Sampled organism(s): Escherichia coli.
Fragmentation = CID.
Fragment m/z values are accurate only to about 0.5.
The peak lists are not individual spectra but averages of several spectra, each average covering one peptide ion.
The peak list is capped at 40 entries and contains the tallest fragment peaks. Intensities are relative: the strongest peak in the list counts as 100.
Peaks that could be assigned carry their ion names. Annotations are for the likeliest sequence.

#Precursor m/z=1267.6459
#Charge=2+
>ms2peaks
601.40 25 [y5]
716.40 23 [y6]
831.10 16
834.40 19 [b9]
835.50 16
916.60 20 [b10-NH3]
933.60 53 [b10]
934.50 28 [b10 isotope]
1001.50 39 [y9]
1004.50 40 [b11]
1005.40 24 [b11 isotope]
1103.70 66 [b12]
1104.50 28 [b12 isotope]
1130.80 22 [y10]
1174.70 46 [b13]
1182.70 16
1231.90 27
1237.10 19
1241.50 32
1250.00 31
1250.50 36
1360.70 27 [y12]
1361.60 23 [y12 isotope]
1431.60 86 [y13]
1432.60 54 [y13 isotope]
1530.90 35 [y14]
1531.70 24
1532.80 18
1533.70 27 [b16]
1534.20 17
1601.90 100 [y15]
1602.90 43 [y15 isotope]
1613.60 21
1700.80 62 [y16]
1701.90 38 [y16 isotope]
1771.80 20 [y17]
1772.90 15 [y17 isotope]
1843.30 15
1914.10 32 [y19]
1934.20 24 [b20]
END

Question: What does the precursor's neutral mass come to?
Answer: Computed: 2533.277 Da. Method: (m/z − 1.00728) × 2.

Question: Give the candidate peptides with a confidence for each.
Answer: HNALNAAAAVAVATEEGIDDEAILR
Conf.: very strong, 99%

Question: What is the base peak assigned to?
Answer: At m/z 1601.90 the ion is y15, which denotes the last 15 residues (AVATEEGIDDEAILR), charge 1+.

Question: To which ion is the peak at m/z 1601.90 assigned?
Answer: You are looking at y15 at m/z 1601.90, which corresponds to the last 15 residues (AVATEEGIDDEAILR), charge 1+.

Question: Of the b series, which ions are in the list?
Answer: b9, b10, b11, b12, b13, b16 and b20.